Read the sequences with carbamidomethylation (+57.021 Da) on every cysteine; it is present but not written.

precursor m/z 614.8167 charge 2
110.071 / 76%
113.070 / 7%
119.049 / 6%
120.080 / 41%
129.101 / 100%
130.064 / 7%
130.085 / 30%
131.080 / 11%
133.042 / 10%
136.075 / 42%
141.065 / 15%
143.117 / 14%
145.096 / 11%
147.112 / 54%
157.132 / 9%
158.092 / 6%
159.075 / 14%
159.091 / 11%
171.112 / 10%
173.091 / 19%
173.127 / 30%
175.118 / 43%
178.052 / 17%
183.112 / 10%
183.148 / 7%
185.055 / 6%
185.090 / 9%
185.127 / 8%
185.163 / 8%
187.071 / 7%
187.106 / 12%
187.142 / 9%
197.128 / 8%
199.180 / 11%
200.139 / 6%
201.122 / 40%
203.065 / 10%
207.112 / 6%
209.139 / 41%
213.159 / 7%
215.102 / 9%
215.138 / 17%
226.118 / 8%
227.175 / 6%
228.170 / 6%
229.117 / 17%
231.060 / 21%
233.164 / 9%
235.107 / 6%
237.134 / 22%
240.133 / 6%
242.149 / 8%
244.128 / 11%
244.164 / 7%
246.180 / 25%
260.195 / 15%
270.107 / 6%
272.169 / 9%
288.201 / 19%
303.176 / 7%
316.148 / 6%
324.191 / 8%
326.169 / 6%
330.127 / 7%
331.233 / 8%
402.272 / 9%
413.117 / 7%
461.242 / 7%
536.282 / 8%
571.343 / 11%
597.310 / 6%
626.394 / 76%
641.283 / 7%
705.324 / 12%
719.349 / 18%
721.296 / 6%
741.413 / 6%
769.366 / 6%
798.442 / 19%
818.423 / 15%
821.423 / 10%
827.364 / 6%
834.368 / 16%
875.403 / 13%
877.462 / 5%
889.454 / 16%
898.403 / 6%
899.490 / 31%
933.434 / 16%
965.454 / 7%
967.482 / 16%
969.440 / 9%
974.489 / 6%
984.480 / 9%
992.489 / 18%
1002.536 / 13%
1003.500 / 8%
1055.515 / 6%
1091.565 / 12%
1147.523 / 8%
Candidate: HVDSTTWAALK, 99%
PTMs: none
Monoisotopic mass: 1227.6248 Da
Precursor error: -4.8 ppm
Observed mass: 1227.619 Da
Order not shown by the fragments: S4-T6
Ion assignments: imm. H at 110.071; y1-H2O+ at 129.101; y1-NH3+ at 130.085; y1+ at 147.112; imm. W at 159.091; a2+ at 209.139; b2+ at 237.134; y2+ at 260.195; y3+ at 331.233; y4+ at 402.272; b6+ at 641.283; b7+ at 827.364; y8+ at 877.462; b8+ at 898.403; b9+ at 969.440; y9-H2O+ at 974.489; y9+ at 992.489; y10+ at 1091.565
Likely co-fragmented peptide: DDVTGDPLIQR, charge 2, m/z 614.81; its peaks: y1+ at 175.118; b2+ at 231.060; y2+ at 303.176; b3+ at 330.127; y5+ at 626.394; y7+ at 798.442; y8+ at 899.490

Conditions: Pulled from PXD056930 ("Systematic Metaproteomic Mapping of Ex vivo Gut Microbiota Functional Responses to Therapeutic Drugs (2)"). Peptides were generated by digestion with trypsin. Fragmentation by HCD; spectra measured on Orbitrap Exploris 480.